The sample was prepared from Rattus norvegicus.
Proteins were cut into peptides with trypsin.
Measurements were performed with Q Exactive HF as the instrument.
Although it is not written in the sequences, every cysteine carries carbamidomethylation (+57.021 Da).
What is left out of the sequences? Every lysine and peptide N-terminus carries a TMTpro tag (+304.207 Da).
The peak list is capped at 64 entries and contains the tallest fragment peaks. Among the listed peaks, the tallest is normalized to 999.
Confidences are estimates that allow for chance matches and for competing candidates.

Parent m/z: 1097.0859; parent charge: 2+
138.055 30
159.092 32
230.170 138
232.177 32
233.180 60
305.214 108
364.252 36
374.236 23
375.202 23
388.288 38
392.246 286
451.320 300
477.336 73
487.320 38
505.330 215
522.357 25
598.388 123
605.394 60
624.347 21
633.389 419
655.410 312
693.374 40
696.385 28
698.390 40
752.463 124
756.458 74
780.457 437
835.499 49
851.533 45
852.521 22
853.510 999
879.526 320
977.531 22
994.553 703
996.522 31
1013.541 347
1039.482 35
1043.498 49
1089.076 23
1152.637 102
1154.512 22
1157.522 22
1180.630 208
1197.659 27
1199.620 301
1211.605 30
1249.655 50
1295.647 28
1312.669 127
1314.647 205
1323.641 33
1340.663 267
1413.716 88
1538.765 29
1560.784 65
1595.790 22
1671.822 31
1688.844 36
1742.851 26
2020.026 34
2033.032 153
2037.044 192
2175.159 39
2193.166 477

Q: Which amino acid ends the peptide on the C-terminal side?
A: K (lysine).

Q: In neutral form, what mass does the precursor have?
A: Using (m/z − 1.00728) × 2, the mass is 2192.157 Da.

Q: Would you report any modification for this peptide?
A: No, nothing to report.

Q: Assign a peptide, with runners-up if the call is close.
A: SIQFVDWCPTGFK, very strong, 99%

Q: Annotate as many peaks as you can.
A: 159.092 -> imm W | 305.214 -> cleaved tag | 364.252 -> a1 | 375.202 -> QFV internal | 392.246 -> b1 | 451.320 -> y1 | 477.336 -> a2 | 487.320 -> b2-H2O | 505.330 -> b2 | 598.388 -> y2 | 605.394 -> a3 | 633.389 -> b3 | 655.410 -> y3 | 752.463 -> a4 | 756.458 -> y4 | 780.457 -> b4 | 835.499 -> y5-H2O | 851.533 -> a5 | 853.510 -> y5 | 879.526 -> b5 | 977.531 -> b6-NH3 | 994.553 -> b6 | 996.522 -> y6-NH3 | 1013.541 -> y6 | 1152.637 -> a7 | 1180.630 -> b7 | 1199.620 -> y7 | 1312.669 -> a8 | 1314.647 -> y8 | 1323.641 -> b8-NH3 | 1340.663 -> b8 | 1413.716 -> y9 | 1538.765 -> b10 | 1560.784 -> y10 | 1595.790 -> b11 | 1671.822 -> y11-NH3 | 1688.844 -> y11 | 1742.851 -> b12 | 2193.166 -> parent

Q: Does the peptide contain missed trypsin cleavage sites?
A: No missed sites.

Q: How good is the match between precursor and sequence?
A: -0.6 ppm, based on a calculated m/z of 1097.0865.

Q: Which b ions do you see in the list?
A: b1, b2, b3, b4, b5, b6, b7, b8, b10, b11 and b12.